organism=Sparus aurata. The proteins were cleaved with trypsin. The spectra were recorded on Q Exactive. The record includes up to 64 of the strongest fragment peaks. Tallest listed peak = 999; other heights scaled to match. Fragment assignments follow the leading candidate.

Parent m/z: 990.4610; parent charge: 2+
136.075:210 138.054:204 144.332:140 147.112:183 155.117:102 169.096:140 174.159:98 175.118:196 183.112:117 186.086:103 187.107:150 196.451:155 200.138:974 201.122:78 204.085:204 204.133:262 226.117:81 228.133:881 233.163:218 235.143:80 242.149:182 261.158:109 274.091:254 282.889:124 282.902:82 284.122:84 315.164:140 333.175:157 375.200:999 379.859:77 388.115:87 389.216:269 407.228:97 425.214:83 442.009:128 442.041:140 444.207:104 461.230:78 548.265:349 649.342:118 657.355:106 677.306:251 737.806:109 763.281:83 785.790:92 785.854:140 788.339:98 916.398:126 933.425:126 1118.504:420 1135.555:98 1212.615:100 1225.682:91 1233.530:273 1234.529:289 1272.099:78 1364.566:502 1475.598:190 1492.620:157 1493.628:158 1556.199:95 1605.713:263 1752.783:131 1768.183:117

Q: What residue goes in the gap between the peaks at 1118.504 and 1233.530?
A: Observed 115.026, residue mass 115.027, matched to aspartate (D).

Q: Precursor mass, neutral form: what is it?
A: 1978.907 Da, found by subtracting 1.00728 from the m/z and multiplying the difference by 2.

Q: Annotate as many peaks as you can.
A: 147.112 = y1, 186.086 = internal-GQ, 187.107 = y2-NH3, 200.138 = a2, 204.133 = y2, 228.133 = b2, 233.163 = internal-IF-CO, 242.149 = internal-LQ, 261.158 = internal-IF, 315.164 = y3-H2O, 333.175 = y3, 375.200 = b3, 389.216 = internal-FLQ, 444.207 = y4-NH3, 461.230 = y4, 548.265 = y5, 677.306 = y6, 737.806 = y13-H2O++, 788.339 = y7-NH3, 916.398 = y8-NH3, 933.425 = y8, 1118.504 = y10, 1233.530 = y11, 1234.529 = y11 M+1, 1364.566 = y12, 1475.598 = y13-NH3, 1492.620 = y13, 1493.628 = y13 M+1, 1605.713 = y14, 1752.783 = y15

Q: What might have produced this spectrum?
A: NIFLQMDGQQQESQEGK [0.99]

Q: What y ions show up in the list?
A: y1, y2, y3, y4, y5, y6, y8, y10, y11, y12, y13, y14 and y15.

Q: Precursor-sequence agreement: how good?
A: The calculated m/z equals 990.4600; accordingly, the error equals +1.0 ppm.

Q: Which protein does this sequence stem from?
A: Neurabin-1 (ppp1r9ala, A0A671YJA8), residues 71 to 87.

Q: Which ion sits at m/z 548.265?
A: m/z: 548.265 | Ion: y5 | Description: the last 5 residues (SQEGK), charge 1+